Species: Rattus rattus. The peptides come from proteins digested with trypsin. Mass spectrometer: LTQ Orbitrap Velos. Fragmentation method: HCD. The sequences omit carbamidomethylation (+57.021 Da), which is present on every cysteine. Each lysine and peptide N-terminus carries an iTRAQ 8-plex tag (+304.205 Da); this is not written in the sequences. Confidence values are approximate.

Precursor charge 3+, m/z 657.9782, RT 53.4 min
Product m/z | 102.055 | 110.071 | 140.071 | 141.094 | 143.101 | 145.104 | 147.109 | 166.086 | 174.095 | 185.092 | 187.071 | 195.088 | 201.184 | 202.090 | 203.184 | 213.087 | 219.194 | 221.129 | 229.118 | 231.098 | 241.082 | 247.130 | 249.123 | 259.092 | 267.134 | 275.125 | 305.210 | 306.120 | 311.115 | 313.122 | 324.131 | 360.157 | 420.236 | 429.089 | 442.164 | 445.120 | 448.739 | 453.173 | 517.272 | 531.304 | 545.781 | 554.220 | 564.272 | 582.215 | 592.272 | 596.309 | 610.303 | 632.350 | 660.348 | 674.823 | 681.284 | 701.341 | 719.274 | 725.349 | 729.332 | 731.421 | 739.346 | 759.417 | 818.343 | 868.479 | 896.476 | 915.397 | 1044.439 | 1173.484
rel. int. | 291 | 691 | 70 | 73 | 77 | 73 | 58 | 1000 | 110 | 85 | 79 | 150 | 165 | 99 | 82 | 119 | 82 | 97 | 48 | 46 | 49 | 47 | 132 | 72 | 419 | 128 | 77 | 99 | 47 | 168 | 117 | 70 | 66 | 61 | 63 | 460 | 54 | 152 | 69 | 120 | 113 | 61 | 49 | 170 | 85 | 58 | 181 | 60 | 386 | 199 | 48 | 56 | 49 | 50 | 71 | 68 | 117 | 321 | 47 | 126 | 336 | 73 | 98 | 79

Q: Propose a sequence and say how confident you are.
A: PEEVHHGEEEVETF (secure, 99%)

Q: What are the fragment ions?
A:
y1 +F: 166.086
y2 +T: 267.134
b2 +PE: 531.304
b3 +E: 660.348
b4 +V: 759.417
b5 +H: 896.476
b5^2: 448.739
b6^2 +H: 517.272
b7^2 +G: 545.781
b8^2 +E: 610.303
b9^2 +E: 674.823
b10^2 +E: 739.346
y2-H2O: 249.123
a3: 632.350
a4: 731.421
a5: 868.479
GE internal: 187.071
HG internal: 195.088
ET-H2O internal: 213.087
EV internal: 229.118
ET internal: 231.098
EE-H2O internal: 241.082
HH-CO internal: 247.130
EE internal: 259.092
HH internal: 275.125
HGE-H2O internal: 306.120
HGE internal: 324.131
HGEE internal: 453.173
immonium E: 102.055
immonium H: 110.071
intact tag: 305.210

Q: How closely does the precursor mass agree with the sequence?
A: With a calculated m/z of 657.9794, the error comes to -1.9 ppm.

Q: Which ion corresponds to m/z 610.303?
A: Ion: b8^2. m/z: 610.303. Corresponds to the first 8 residues (PEEVHHGE), charge 2+.